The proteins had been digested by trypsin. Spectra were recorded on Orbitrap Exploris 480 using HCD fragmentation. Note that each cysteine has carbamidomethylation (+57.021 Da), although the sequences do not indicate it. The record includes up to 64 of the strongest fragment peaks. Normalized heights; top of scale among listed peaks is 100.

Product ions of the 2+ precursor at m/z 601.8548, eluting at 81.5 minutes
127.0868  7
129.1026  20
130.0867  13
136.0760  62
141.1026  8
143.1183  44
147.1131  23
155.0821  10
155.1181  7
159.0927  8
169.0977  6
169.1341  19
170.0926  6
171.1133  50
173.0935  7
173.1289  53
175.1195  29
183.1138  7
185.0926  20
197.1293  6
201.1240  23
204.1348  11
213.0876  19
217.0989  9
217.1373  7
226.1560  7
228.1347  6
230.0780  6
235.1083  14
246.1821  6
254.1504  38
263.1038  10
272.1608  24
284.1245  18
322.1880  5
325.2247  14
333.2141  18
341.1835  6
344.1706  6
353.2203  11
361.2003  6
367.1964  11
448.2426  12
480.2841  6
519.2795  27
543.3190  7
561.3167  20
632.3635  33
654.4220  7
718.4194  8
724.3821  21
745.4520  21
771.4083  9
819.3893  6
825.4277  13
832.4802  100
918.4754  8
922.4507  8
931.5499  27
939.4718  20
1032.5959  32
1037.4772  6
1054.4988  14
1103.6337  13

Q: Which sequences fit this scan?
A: VATVSLLADSVK (near certain, 99%)

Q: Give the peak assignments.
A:
129.1026 y1-H2O
130.0867 y1-NH3
143.1183 a2
147.1131 y1
155.0821 AT-H2O internal
171.1133 b2
173.0935 AT internal
173.1289 TV-CO internal
183.1138 TV-H2O internal
201.1240 TV internal
246.1821 y2
254.1504 b3-H2O
272.1608 b3
333.2141 y3
353.2203 b4-H2O
448.2426 y4
519.2795 y5
543.3190 y11-H2O++
632.3635 y6
745.4520 y7
832.4802 y8
931.5499 y9
1032.5959 y10
1103.6337 y11
Likely also present: FDNTYSLWR, charge 2, m/z 601.29; its peaks: y1 175.1195, b2 263.1038, y2 361.2003, y4 561.3167, y5 724.3821, y6 825.4277, y7 939.4718, y8 1054.4988